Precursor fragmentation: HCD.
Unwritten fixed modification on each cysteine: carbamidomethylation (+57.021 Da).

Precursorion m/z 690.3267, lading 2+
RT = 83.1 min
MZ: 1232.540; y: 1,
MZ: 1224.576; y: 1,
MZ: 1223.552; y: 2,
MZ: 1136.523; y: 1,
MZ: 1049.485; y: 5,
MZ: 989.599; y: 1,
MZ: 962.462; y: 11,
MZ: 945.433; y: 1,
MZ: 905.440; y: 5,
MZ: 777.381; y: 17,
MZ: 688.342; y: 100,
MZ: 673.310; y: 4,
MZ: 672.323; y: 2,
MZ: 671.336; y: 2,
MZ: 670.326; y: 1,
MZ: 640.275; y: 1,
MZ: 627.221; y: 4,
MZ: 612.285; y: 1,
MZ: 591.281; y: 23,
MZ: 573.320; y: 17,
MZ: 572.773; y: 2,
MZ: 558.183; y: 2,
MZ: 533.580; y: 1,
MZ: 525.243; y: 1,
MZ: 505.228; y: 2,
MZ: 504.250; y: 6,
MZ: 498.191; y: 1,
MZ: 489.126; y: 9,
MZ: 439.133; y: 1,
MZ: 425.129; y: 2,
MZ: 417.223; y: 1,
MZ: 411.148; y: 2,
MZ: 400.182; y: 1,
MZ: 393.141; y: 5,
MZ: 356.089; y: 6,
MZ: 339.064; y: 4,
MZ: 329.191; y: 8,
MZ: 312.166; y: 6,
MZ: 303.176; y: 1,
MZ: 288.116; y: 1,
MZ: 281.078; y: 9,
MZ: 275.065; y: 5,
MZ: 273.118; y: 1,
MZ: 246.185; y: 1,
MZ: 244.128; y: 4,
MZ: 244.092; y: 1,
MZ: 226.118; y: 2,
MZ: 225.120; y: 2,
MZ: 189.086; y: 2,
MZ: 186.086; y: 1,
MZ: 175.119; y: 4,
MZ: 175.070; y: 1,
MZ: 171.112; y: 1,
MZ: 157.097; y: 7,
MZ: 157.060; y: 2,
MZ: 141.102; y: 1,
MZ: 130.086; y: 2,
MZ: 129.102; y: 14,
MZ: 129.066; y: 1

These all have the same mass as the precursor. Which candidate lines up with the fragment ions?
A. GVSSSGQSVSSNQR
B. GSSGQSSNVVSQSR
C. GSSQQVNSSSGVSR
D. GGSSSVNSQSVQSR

Answer A: GVSSSGQSVSSNQR.

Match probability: 0.99
Ions assigned: 129.10 [a2], 157.10 [b2], 175.12 [y1], 226.12 [b3-H2O], 244.13 [b3], 273.12 [int. SGQ], 303.18 [y2], 400.18 [b5-H2O], 417.22 [y3], 504.25 [y4], 591.28 [y5], 612.29 [y12²⁺], 777.38 [y7], 905.44 [y8], 962.46 [y9], 1049.49 [y10], 1136.52 [y11], 1223.55 [y12]